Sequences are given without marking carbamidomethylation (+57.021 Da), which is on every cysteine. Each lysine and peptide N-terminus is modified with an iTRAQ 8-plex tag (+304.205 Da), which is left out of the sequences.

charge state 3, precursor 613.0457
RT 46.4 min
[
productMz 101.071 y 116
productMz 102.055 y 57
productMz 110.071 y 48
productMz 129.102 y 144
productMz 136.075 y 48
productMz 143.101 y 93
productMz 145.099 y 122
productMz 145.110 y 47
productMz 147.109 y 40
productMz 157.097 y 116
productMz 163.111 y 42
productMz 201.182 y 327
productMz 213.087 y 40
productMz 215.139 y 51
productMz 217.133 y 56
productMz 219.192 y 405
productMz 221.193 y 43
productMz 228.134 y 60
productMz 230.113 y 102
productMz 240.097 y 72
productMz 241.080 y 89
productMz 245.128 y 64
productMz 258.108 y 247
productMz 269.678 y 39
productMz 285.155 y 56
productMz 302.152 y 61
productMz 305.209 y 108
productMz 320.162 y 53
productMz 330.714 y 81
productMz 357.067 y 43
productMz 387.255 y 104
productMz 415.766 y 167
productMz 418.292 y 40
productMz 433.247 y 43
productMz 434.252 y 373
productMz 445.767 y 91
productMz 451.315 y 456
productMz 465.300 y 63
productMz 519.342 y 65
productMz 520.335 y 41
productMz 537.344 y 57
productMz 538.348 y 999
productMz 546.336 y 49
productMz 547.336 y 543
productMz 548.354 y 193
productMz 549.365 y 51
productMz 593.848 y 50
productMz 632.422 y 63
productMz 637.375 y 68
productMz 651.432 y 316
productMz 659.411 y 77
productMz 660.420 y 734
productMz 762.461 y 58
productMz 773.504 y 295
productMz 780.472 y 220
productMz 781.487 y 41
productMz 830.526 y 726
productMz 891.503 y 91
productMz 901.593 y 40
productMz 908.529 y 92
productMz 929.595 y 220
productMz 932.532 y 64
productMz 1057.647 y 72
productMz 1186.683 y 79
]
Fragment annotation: 451.315 y1 +K, 538.348 y2 +S, 269.678 y2++, 651.432 y3 +I, 780.472 y4 +E, 908.529 y5 +Q, 434.252 b1 +E, 547.336 b2 +I, 660.420 b3 +I, 773.504 b4 +I, 830.526 b5 +G, 929.595 b6 +V, 1057.647 b7 +Q, 1186.683 b8 +E, 520.335 y2-H2O, 762.461 y4-H2O, 891.503 y5-NH3, 445.767 y5-H2O++, 519.342 a2, 632.422 a3, 901.593 a6, 129.102 internal-GV-CO, 157.097 internal-GV, 228.134 internal-VQ, 230.113 internal-QE-CO, 240.097 internal-QE-H2O, 258.108 internal-QE, 285.155 internal-GVQ, 101.071 Imm-Q, 102.055 Imm-E, 305.209 cleaved tag
First choice: EIIIGVQEISK (almost certain)
Modifications: only the fixed ones | Chemical formula: C69[13C]14H145N19[15N]2O24 | Explained intensity: 70% | Backbone bonds with an ion: 10 of 10 | Protein match: Putative hfb2 protein (C7M84_016463, A0A3R7PAX5) | Residues: 329-339 | Organism: Penaeus vannamei | Precursor neutral mass: 1836.115 Da

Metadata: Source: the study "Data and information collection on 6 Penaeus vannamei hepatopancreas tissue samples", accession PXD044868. The sample is from Penaeus vannamei. Sample details: material: hepatopancreas; treatment: white spot syndrome virus infection; time: 12 h post infection. Digestion of the proteins employed trypsin. Spectra from Q Exactive HF.